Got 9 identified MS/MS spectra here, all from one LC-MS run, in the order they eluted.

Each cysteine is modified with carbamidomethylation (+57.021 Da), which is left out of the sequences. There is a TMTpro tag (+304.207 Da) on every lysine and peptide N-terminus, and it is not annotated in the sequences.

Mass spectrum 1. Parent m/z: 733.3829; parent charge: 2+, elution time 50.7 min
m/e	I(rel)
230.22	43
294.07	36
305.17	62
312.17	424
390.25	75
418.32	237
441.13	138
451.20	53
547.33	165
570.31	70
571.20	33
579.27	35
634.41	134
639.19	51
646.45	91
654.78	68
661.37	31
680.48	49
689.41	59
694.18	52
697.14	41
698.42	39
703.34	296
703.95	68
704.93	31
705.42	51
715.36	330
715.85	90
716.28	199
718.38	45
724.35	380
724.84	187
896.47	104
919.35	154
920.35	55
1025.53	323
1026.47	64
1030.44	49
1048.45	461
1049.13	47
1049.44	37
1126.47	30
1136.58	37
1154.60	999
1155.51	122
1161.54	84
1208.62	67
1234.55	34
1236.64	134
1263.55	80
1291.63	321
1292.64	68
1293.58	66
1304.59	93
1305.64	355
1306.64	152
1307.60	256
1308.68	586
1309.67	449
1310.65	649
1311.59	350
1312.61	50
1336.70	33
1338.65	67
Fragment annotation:
1154.60  b7
1048.45  y8
312.17  y2
724.35  precursor-18^2+
1025.53  b6
1291.63  b8
418.32  b1
547.33  b2
919.35  y7
441.13  y3
634.41  b3
1155.51  b7 M+1
896.47  b5
646.45  b8^2+
390.25  a1
570.31  y4
1292.64  b8 M+1
1026.47  b6 M+1
920.35  y7 M+1
451.20  y7-18^2+
705.42  a4
1030.44  y8-18
1136.58  b7-18
294.07  y2-18
571.20  y4 M+1
Putative peptide: IESVYEEHR (confidence 0.99)

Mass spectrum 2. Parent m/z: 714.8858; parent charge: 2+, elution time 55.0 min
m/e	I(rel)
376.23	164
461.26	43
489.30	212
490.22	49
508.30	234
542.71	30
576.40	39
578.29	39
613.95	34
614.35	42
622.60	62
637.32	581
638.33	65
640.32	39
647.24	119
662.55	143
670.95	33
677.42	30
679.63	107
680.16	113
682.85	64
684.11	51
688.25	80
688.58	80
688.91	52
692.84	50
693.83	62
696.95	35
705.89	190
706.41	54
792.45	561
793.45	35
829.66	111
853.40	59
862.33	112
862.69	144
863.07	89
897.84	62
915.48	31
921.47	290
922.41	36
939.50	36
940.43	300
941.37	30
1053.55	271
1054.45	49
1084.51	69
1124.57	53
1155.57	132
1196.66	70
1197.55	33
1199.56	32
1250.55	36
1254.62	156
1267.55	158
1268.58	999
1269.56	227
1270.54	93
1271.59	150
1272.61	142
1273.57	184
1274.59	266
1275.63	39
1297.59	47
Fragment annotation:
637.32  y5
792.45  b5
940.43  y8
921.47  b6
1053.55  y9
508.30  y4
489.30  b2
705.89  precursor-18^2+
376.23  b1
1254.62  b9
1155.57  b8
1084.51  b7
638.33  y5 M+1
853.40  y7
1054.45  y9 M+1
461.26  a2
576.40  b3
793.45  b5 M+1
941.37  y8 M+1
677.42  b4
Putative peptide: AISTDEYAVR (confidence 0.99)

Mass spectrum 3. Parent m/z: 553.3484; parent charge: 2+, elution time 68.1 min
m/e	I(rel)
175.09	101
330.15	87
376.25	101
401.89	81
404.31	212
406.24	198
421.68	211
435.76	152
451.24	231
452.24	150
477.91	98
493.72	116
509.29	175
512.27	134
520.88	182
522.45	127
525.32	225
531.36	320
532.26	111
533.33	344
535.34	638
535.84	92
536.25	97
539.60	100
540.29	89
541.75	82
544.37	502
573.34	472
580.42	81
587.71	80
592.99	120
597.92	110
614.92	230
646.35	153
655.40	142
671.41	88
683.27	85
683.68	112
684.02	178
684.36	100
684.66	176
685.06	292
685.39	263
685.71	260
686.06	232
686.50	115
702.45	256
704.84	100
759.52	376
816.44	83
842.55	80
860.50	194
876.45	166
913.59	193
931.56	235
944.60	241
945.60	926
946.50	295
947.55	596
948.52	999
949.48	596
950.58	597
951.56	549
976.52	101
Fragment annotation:
544.37  precursor-18^2+
573.34  y5
759.52  b4
533.33  b2
685.39  y6-17
702.45  y6
931.56  b6
404.31  b1
860.50  b5
913.59  b6-18
646.35  b3
175.09  y1
376.25  a1
330.15  y3-17
842.55  b5-18
Putative peptide: VELLTAR (confidence 0.99)

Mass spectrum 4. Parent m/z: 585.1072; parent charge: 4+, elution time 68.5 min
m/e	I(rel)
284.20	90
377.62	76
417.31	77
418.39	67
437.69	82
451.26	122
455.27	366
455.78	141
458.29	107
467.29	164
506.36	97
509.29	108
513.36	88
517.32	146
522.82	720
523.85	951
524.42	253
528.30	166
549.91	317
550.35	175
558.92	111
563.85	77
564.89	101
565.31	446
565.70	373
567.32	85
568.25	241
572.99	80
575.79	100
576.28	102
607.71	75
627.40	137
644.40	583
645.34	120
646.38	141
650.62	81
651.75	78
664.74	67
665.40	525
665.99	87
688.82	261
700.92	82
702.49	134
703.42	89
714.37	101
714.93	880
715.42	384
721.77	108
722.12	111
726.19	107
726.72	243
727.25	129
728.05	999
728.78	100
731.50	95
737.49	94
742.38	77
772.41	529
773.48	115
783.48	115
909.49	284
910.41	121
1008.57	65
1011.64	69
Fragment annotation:
523.85  b4^2+
714.93  b7^2+
522.82  b8^3+
644.40  y6
772.41  y7
665.40  b6^2+ or b12^3+
565.31  b9^3+
455.27  y8^2+
909.49  y8
517.32  b2
646.38  y11^2+
627.40  y6-17 or b11^3+
910.41  y8 M+1
645.34  y6 M+1
773.48  y7 M+1
783.48  b8^2+
458.29  y4
377.62  y7-18^2+
607.71  y13^3+
1008.57  y9
Putative peptide: IVPKPWVHQGELAVR (confidence 0.99)

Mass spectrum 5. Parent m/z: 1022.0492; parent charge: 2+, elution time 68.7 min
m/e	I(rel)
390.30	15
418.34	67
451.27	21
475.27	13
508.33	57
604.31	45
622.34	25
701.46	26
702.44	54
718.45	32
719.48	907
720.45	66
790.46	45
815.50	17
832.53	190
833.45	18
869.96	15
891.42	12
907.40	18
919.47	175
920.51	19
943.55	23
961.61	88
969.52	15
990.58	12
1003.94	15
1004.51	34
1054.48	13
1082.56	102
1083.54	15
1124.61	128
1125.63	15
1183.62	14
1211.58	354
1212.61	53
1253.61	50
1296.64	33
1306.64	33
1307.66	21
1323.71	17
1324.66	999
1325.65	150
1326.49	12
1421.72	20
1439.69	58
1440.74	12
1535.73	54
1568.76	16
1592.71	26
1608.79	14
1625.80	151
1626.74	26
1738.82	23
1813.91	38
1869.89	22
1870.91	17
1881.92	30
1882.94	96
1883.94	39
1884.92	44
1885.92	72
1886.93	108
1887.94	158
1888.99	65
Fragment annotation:
1324.66  y9 or b9
719.48  y4
1211.58  b8
832.53  y5
919.47  b6
1625.80  y12
1124.61  y7
1082.56  b7
961.61  y6
418.34  b1
1439.69  y10
508.33  y2
1535.73  b11
702.44  y4-17
1212.61  b8 M+1
1253.61  y8
790.46  b5
1296.64  a9
1626.74  y12 M+1
1592.71  b12
622.34  y3
943.55  y6-18
451.27  y1
920.51  b6 M+1
833.45  y5 M+1
390.30  a1
1125.63  y7 M+1
1083.54  b7 M+1
1440.74  y10 M+1
Putative peptide: IGEDAEYELPNGK (confidence 0.99)

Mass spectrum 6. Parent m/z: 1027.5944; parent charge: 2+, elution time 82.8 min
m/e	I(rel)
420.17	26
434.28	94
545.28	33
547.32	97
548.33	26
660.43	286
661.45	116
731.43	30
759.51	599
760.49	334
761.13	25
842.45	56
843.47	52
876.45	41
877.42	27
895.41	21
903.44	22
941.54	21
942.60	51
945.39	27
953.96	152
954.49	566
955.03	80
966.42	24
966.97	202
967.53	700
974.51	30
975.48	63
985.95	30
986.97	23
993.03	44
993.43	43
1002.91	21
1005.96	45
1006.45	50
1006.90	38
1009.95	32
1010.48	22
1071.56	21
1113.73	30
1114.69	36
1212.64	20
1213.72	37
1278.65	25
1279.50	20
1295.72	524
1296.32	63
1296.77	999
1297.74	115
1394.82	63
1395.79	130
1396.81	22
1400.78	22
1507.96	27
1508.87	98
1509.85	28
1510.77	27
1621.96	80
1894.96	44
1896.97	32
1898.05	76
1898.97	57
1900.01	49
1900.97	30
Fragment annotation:
759.51  b4
1295.72  y13
760.49  b4 M+1
660.43  b3
661.45  b3 M+1
547.32  b2
434.28  b1
1394.82  y14
842.45  y8
545.28  y5
731.43  a4
1113.73  b8
1509.85  b12
1510.77  b12 M+1
1507.96  y15
548.33  b2 M+1
1278.65  y13-17
941.54  y9
1212.64  b9
1279.50  y13-17 M+1
Putative peptide: EILVPGAEVPAEGITVR (confidence 0.90)

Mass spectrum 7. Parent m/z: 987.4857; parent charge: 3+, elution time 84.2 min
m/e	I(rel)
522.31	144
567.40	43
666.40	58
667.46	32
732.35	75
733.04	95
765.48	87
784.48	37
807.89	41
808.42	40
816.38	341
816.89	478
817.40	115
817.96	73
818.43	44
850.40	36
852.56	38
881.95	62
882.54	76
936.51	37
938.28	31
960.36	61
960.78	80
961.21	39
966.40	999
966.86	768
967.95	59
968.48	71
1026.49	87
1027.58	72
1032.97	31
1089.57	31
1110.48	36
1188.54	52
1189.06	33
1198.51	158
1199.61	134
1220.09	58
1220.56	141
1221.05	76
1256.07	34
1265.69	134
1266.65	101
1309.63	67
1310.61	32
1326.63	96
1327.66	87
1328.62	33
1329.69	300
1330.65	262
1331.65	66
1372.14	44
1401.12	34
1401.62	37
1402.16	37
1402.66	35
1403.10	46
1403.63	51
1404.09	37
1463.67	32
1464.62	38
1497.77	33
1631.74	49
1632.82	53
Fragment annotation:
816.89  y14^2+
1329.69  b10
1330.65  b10 M+1
1198.51  y10
522.31  y4
1220.56  b20^2+
1199.61  y10 M+1
1326.63  y11
1026.49  y8
765.48  b4
1327.66  y11 M+1
732.35  y12^2+
1027.58  y8 M+1
1309.63  y11-17
881.95  b14^2+
666.40  b3
1632.82  y14 M+1
1631.74  y14
567.40  b2
852.56  b5
784.48  y6
1497.77  b12
667.46  b3 M+1
1310.61  y11-17 M+1
1463.67  y12
Putative peptide: YVVVSSM(ox)GADPAHQGDEIFDAYLR (confidence 0.99)

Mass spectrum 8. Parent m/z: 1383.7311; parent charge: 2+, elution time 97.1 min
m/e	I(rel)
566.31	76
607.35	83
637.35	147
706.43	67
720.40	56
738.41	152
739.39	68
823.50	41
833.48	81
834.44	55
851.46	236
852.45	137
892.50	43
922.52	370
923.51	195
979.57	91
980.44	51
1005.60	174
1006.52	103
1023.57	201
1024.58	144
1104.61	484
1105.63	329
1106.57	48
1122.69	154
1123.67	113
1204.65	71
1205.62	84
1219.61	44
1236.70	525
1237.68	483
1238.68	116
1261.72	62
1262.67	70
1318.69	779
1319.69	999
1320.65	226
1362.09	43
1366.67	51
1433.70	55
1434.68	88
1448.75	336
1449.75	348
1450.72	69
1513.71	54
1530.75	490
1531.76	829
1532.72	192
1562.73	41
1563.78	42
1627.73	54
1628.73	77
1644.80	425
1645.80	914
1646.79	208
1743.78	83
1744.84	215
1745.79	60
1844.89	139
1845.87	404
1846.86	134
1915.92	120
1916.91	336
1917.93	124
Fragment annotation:
1318.69  y12
1236.70  b9
1530.75  y14
1104.61  b8-18
1237.68  b9 M+1
1644.80  y15
922.52  b6
1449.75  b11 M+1
1448.75  b11
1105.63  b8-18 M+1
851.46  b5
1023.57  b7
923.51  b6 M+1
1005.60  b7-18
1122.69  b8
738.41  b4
637.35  b3
1024.58  b7 M+1
1844.89  y17
852.45  b5 M+1
1915.92  y18
1123.67  b8 M+1
979.57  y8
607.35  y4
1743.78  y16
833.48  b5-18
566.31  b2
1204.65  y10
739.39  b4 M+1
706.43  y5
1261.72  y11
720.40  b4-18
1433.70  y13
1513.71  y14-17
1627.73  y15-17
980.44  y8 M+1
1219.61  b9-17
892.50  y7
1563.78  b13 M+1
1562.73  b13
823.50  a5
Putative peptide: NFATLATVNPDGGPQSSVVWFVR (confidence 0.99)

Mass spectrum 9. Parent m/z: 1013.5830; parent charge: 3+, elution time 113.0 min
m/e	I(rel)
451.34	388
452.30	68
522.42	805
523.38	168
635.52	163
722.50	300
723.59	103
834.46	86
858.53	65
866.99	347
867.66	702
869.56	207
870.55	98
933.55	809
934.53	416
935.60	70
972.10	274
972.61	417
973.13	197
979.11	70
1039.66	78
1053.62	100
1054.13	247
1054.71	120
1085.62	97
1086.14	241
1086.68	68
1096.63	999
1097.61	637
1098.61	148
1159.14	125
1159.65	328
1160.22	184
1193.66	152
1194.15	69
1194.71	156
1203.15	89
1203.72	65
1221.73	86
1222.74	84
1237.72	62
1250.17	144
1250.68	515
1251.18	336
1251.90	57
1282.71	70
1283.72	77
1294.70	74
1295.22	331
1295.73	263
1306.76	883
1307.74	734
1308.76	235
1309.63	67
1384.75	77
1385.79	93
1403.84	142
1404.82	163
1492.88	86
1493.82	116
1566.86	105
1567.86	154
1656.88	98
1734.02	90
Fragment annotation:
1096.63  b7
1306.76  b9
933.55  b6
522.42  y2
1307.74  b9 M+1
1097.61  b7 M+1
934.53  b6 M+1
451.34  y1
866.99  y14^2+
722.50  y4
972.10  y16^2+
869.56  y5
523.38  y2 M+1
635.52  y3
1193.66  b8
1250.17  b21-18^2+
1403.84  b10
723.59  y4 M+1
1053.62  y17^2+
870.55  y5 M+1
1085.62  b18^2+
1385.79  b10-18
1203.15  y20^2+ or b20^2+
834.46  b5
1039.66  y7
1294.70  b22^2+
452.30  y1 M+1
Putative peptide: ISEAEVYPLPGPLDLTGLFSIAK (confidence 0.99)

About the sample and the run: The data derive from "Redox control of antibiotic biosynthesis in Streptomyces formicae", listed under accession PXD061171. Sample: Streptomyces formicae. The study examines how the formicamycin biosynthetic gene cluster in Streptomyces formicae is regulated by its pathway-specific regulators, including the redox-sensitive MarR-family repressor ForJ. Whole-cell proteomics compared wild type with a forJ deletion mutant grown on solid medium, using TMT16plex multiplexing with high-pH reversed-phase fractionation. Sample conditions: material: whole-cell biomass; medium: SFM agar; time: 5 days growth. Proteolytic enzyme: trypsin. The fragmentation method was CID, and the measurements were made on Orbitrap Eclipse. MS2 resolution: low (0.5 m/z tolerance).